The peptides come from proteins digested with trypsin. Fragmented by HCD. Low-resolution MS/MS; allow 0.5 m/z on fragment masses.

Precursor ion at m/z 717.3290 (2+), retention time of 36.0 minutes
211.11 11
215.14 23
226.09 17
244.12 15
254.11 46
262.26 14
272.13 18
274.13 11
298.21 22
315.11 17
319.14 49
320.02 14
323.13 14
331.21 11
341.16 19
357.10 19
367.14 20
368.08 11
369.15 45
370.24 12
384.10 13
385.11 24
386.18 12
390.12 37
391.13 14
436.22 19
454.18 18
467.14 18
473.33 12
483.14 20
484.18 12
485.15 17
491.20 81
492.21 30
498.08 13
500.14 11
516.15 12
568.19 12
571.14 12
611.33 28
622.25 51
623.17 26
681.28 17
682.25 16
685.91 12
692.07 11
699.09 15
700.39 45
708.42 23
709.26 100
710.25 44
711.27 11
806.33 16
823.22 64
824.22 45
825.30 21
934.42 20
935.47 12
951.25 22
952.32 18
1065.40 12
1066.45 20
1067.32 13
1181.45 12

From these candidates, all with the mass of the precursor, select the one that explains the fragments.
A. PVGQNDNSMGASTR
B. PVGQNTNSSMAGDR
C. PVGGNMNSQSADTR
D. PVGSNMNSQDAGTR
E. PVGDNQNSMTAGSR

Choice E (PVGDNQNSMTAGSR). b and y ion matches: 6 for A, 2 for B, 2 for C, 4 for D and 13 for E.

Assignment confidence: 99%
Assigned peaks: 709.26 y7 | 491.20 y5 | 823.22 y8 | 622.25 y6 | 319.14 y3 | 254.11 b3 | 369.15 b4 | 710.25 y7 isotope | 390.12 y4 | 492.21 y5 isotope | 611.33 b6 | 623.17 y6 isotope | 708.42 precursor-H2O++ | 951.25 y9 | 483.14 b5 | 341.16 a4 | 226.09 a3 | 806.33 y8-NH3 | 244.12 y2-H2O | 370.24 b4 isotope | 1065.40 y10